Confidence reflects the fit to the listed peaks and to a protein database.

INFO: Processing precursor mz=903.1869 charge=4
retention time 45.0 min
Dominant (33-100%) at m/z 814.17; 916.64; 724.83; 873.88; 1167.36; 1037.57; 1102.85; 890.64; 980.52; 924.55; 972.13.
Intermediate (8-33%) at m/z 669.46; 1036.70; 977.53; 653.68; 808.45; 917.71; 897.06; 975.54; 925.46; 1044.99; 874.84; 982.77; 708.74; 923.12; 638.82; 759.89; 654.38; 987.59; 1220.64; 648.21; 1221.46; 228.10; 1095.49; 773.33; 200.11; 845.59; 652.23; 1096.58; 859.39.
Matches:
1. NLAGGQQPASPGTVGAMNNVGAGQGVGNKPGSDQTSSAK [0.90]
Chemical formula: C146H241N49O56S | Precursor mass error: -1.5 ppm | Explained intensity: 26% | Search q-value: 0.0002 | Organism: Methylorubrum extorquens
Peak identities: 200.11 [a2 or y2-H2O], 228.10 [b2], 638.82 [y13++], 652.23 [b7-NH3], 669.46 [b7], 873.88 [y19++], 923.12 [y20++], 924.55 [b10], 925.46 [b10 13C], 977.53 [y10], 1102.85 [y23++]

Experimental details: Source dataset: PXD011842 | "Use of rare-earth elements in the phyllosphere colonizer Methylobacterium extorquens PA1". The origin of the sample is Methylorubrum extorquens PA1. Sample details: strain: PA1; material: bacterial cells; setting: in planta (Arabidopsis thaliana phyllosphere). The peptides come from proteins digested with trypsin. How were the spectra acquired? On Orbitrap Fusion, using HCD. Fragment tolerance: 0.5 m/z.